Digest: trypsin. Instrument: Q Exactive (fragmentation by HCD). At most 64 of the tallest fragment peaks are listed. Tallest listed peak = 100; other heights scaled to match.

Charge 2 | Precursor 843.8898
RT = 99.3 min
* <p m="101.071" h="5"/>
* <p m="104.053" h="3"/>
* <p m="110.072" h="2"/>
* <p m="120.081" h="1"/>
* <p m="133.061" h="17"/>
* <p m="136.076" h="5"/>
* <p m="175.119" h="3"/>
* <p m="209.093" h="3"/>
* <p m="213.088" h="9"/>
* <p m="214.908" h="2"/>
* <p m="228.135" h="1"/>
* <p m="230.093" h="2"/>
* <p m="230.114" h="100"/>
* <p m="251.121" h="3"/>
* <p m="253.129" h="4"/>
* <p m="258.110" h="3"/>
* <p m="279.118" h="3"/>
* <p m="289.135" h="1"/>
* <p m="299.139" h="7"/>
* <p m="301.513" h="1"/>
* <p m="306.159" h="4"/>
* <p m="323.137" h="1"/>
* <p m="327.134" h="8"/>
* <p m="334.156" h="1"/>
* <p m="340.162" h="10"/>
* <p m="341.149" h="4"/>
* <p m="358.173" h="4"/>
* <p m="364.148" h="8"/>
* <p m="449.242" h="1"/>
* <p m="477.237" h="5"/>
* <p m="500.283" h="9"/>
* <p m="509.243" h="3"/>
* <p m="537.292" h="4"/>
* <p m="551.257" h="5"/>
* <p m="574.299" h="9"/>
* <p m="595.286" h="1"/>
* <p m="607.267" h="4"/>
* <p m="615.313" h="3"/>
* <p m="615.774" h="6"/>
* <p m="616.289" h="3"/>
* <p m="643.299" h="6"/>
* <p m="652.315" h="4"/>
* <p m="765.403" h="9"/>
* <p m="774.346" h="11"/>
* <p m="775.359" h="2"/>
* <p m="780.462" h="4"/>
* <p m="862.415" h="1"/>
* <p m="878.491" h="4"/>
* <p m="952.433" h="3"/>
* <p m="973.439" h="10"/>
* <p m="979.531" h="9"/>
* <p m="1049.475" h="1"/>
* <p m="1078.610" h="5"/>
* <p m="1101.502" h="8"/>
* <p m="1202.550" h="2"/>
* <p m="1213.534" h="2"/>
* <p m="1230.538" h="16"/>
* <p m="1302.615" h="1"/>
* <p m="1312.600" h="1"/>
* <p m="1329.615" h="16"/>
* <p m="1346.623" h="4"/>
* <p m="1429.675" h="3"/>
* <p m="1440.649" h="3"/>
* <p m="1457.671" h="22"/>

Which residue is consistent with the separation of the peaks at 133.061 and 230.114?
The gap is 97.053, which matches proline (P), residue mass 97.053.

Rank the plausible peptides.
MFLNHMAQQEVQPN
Estimated confidence: 0.99

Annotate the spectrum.
101.07 [imm(Q)], 104.05 [imm(M)], 110.07 [imm(H)], 120.08 [imm(F)], 133.06 [y1], 213.09 [y2-NH3], 228.14 [internal-LN], 230.11 [y2], 251.12 [a2], 258.11 [internal-QE], 279.12 [b2], 340.16 [y3-H2O], 341.15 [y3-NH3], 358.17 [y3], 551.26 [b9^2], 607.27 [b10-NH3^2], 615.31 [a5], 615.77 [b10^2], 643.30 [b5], 774.35 [b6], 973.44 [b8], 1101.50 [b9], 1202.55 [a10], 1230.54 [b10], 1312.60 [b11-NH3], 1329.62 [b11], 1429.68 [a12], 1440.65 [b12-NH3], 1457.67 [b12]

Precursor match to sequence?
Theoretical m/z 843.8900; mass error -0.2 ppm.

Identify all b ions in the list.
b2, b5, b6, b8, b9, b10, b11 and b12.

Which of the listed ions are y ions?
y1, y2 and y3.

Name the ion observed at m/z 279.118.
m/z 279.118 is due to b2, that is, the first 2 residues (MF), charge 1+.